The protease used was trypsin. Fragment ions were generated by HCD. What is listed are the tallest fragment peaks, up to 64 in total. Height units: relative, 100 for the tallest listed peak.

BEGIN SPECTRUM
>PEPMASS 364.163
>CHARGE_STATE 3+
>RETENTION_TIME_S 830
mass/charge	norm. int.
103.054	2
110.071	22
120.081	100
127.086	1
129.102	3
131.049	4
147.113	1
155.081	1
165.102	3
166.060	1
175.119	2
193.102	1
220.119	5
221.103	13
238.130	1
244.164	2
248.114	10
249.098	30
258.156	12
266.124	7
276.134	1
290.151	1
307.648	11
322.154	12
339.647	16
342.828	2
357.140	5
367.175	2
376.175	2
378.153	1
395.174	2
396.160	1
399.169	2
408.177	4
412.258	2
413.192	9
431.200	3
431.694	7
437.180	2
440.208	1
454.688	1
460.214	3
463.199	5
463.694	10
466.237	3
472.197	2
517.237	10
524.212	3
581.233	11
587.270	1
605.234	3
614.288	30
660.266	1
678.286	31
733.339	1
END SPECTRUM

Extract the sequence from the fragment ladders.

Neutral precursor mass: 1089.467 Da, from m/z 364.163 at charge 3+.

The y ladder begins at 19.018 (water plus a proton) and is read from the C-terminus:
y1 175.119: +156.101 = R
y2 322.154: +147.035 = M(+15.99)
y3 437.180: +115.026 = D
y4 524.212: +87.032 = S
y5 581.233: +57.021 = G
y6 678.286: +97.053 = P
Gap from the last y ion to MH+: 412.19 = an open gap

Beginning at a proton (1.007), read the b ions from the N-terminus:
b2 276.134: +275.127 = a gap that could be F + Q, or K + M(+15.99)
b3 413.192: +137.058 = H

Reading, N- to C-terminus: <gap 275.127>HPGSDM[+15.9949]R (unresolved stretches are given as masses).

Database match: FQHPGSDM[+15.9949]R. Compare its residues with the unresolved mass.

275.127 Da is FQ, whose residues add up to 275.127.
The whole peptide comes to 1089.466 Da, against 1089.467 measured.

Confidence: high, 99%
Fragment ions: 120.081 imm. F, 678.286 y6, 614.288 y6-CH4SO, 110.071 imm. H, 339.647 y6++, 258.156 y2-CH4SO, 322.154 y2, 307.648 y6-CH4SO++, 581.233 y5, 517.237 y5-CH4SO, 463.694 y8-NH3++, 413.192 b3, 266.124 int. QH, 357.140 int. PGSD, 463.199 y8-H2O++, 408.177 y7++, 524.212 y4, 460.214 y4-CH4SO, 175.119 y1, 342.828 prec-CH4SO+++, 437.180 y3, 376.175 y7-CH4SO++, 399.169 y7-H2O++, 276.134 b2, 155.081 int. PG, 238.130 int. QH-CO, 127.086 int. PG-CO